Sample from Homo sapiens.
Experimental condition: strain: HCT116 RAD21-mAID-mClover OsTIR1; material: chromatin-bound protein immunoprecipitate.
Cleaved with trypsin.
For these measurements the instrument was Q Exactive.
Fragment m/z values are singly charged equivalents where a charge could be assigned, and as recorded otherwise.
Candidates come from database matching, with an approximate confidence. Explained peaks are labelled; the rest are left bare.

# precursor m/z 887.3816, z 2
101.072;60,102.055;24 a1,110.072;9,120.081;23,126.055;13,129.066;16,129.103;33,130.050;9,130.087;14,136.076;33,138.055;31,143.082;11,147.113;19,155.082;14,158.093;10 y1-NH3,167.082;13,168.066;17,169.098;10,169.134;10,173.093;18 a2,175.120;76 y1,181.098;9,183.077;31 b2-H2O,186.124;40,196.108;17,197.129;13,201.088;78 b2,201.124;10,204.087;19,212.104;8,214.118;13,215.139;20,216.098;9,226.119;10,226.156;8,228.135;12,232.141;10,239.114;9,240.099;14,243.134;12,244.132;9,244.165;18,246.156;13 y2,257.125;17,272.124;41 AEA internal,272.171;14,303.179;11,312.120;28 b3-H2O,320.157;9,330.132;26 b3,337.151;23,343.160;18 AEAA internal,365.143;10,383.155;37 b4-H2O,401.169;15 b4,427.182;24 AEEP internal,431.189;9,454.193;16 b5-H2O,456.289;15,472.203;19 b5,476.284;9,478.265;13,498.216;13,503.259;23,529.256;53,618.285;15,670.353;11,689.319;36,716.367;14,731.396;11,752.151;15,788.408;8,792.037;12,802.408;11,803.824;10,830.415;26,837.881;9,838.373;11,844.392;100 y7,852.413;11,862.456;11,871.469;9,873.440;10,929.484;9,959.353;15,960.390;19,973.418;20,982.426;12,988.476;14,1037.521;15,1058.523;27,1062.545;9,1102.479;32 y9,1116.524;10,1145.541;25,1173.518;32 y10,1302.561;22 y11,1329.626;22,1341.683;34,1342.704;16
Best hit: EAEAAEAEEPWGEEAR, 0.99
Modifications: none | Elemental formula: C74H108N20O31 | Precursor mass error: -0.2 ppm | Intensity explained: 34% | Bonds covered: 9 of 15 | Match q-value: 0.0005 | Neutral mass: 1772.749 Da